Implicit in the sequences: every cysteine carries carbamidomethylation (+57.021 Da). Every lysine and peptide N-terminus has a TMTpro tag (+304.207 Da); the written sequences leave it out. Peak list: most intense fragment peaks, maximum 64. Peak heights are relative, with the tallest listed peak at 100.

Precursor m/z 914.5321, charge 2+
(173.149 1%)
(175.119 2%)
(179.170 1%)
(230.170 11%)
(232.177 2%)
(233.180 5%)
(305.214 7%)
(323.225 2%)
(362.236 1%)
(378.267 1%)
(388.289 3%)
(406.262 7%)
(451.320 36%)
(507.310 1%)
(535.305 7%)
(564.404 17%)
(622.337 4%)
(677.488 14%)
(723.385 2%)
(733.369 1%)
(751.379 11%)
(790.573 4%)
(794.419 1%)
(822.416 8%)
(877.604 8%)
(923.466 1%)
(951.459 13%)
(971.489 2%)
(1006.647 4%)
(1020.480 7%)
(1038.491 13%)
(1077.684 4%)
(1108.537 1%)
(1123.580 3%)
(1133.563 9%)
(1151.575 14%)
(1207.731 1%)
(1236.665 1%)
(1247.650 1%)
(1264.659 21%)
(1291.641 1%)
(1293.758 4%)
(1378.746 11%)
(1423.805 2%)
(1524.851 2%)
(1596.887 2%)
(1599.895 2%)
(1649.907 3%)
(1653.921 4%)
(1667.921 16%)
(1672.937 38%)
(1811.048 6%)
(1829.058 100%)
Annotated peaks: 451.320 [y1 +K] | 564.404 [y2 +I] | 677.488 [y3 +L] | 790.573 [y4 +L] | 877.604 [y5 +S] | 1006.647 [y6 +E] | 1077.684 [y7 +A] | 1293.758 [y9 +SE] | 406.262 [b1 +T] | 535.305 [b2 +E] | 622.337 [b3 +S] | 751.379 [b4 +E] | 822.416 [b5 +A] | 951.459 [b6 +E] | 1038.491 [b7 +S] | 1151.575 [b8 +L] | 1264.659 [b9 +L] | 733.369 [b4-H2O] | 1020.480 [b7-H2O] | 1133.563 [b8-H2O] | 378.267 [a1] | 507.310 [a2] | 723.385 [a4] | 794.419 [a5] | 923.466 [a6] | 1123.580 [a8] | 1236.665 [a9] | 305.214 [tag ion]
Proposed peptide: TESEAESLLIK
Probability: 99%
Modifications: only the fixed ones | Molecular formula: C68[13C]14H140N14[15N]4O27 | Error: +0.6 ppm | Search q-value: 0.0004 | Source protein: Bcl-2-like protein 13 (BCL2L13, A0A9F2WJW5) | Residues: 304-314

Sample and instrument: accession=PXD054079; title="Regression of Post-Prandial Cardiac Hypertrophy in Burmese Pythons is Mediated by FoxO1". Organism of origin: Python bivittatus. Digested with trypsin. Spectrometer: Q Exactive HF-X. The peak lists were processed by MaxQuant, which moves fragments of known charge to their 1+ m/z.